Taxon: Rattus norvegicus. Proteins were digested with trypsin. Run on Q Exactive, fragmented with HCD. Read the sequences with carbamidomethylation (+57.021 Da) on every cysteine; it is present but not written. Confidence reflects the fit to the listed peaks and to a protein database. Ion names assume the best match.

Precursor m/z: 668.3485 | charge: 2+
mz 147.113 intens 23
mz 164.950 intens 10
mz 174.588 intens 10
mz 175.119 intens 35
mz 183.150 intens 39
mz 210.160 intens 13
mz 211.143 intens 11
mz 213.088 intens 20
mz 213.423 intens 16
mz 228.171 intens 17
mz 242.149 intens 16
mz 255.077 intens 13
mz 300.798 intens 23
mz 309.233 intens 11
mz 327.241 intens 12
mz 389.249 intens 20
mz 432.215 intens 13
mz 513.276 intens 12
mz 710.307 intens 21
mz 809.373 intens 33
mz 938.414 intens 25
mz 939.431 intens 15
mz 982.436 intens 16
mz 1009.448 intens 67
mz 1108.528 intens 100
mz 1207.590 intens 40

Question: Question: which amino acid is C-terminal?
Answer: Residue: arginine (R).

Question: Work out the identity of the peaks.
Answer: 175.119 y1 +R, 432.215 y3 +QE, 710.307 y5 +YD, 809.373 y6 +V, 938.414 y7 +E, 1009.448 y8 +A, 1108.528 y9 +V, 1207.590 y10 +V, 228.171 b2 +KV, 327.241 b3 +V, 210.160 b2-H2O, 211.143 b2-NH3, 309.233 b3-H2O

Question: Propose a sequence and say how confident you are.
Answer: KVVAEVYDQER
P(correct): 0.99

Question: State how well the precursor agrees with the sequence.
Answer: Using the theoretical m/z of 668.3488, one obtains an error of -0.4 ppm.